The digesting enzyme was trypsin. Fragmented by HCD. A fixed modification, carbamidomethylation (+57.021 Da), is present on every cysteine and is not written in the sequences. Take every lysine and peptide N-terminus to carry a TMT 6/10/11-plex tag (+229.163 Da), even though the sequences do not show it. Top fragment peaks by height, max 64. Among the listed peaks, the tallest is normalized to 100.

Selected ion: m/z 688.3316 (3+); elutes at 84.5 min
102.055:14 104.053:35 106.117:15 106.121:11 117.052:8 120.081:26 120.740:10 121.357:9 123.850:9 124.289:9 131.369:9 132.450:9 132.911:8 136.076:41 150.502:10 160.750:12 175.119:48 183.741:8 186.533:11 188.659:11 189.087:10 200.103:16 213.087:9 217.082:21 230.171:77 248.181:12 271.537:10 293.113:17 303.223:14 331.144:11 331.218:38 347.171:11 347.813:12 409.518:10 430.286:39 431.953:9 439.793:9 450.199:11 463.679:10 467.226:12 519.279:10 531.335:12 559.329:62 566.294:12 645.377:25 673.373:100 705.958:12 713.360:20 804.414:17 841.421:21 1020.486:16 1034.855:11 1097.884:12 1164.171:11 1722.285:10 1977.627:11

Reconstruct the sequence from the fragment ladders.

Neutral mass 2061.973 Da (precursor m/z 688.3316, 3+).

y ladder as read from the C-terminus, with water plus a proton (19.018) as the base:
y1 175.119: +156.101 = R
y3 467.226: +292.107 = tentatively E + Y, order unknown
y4 566.294: +99.068 = V
y5 713.360: +147.066 = F
y6 841.421: +128.061 = Q
From the last y ion to the intact peptide (MH+): 1221.56 = residues left unassigned

Series: b; read from: N-terminus; start: a proton (1.007):
b1 331.218: +330.211 = T with the terminal +229.16
b2 430.286: +99.068 = V
b3 559.329: +129.043 = E
b4 673.373: +114.044 = N
b5 804.414: +131.041 = M
b7 1020.486: +216.072 = tentatively D + T, or E + S, order unknown

Between the cleavages of b 1020.486 and y 841.421, by the precursor mass: 202.08 = tentatively A + M, or T + T, order unknown

What the steps support is TVENM<216.072><202.08>QFV<292.107>R; they leave the rest open.

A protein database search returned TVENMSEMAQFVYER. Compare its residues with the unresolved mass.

216.072 = SE (calculated 216.075)
202.08 = MA (calculated 202.078)
292.107 = YE (calculated 292.106)
Calculated mass 2061.970 Da; observed 2061.973 Da.

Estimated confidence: secure, 99%
Matched peaks:
175.119 → y1
467.226 → y3
566.294 → y4
713.360 → y5
841.421 → y6
331.218 → b1
430.286 → b2
559.329 → b3
673.373 → b4
804.414 → b5
1020.486 → b7
450.199 → y3-NH3
303.223 → a1
531.335 → a3
645.377 → a4
189.087 → int SE-CO
200.103 → int AQ
217.082 → int SE
293.113 → int YE
331.144 → int MAQ
347.171 → int AQF
102.055 → E immonium
104.053 → M immonium
120.081 → F immonium
136.076 → Y immonium
230.171 → intact tag